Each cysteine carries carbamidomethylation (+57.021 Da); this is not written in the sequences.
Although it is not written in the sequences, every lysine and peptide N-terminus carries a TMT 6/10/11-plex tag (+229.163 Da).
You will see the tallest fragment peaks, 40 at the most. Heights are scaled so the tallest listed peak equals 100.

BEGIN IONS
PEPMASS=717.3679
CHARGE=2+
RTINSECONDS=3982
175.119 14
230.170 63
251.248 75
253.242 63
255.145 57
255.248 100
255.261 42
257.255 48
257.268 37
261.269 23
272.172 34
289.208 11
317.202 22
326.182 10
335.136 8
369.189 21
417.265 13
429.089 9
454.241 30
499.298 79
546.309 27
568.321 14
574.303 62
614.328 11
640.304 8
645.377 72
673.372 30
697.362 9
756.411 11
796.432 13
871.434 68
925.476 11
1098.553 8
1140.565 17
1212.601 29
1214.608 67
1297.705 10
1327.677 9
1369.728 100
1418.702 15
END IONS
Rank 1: SQEVM[Oxidation]DINPR (99%)
Modifications: oxidation on M5
Chemical formula: C56[13C]4H101N16[15N]O21S
Theoretical neutral mass: 1432.7183 Da
Bonds covered: 7 of 9
Annotated peaks:
  499.298 y4
  645.377 a4
  871.434 b6-CH4SO
  230.170 cleaved tag
  574.303 b3
  255.145 y2-NH3
  272.172 y2
  673.372 b4
  546.309 a3
  317.202 b1
  369.189 y3-NH3
  175.119 y1
  417.265 a2
  796.432 y7-CH4SO
  289.208 a1
  756.411 b5-CH4SO
  614.328 y5
  925.476 y8-CH4SO
  697.362 y6-CH4SO

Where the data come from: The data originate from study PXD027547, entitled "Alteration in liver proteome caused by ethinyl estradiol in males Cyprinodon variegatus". The biological material was derived from Cyprinodon variegatus. Conditions of this sample: run type: fraction series; material: liver; sex: male; TMT mix: 5 ethinyl estradiol 100 ng/L pools and 5 solvent control (DMSO) pools; time: 7 days exposure. The proteins were cleaved with trypsin. Spectra from LTQ Orbitrap Elite.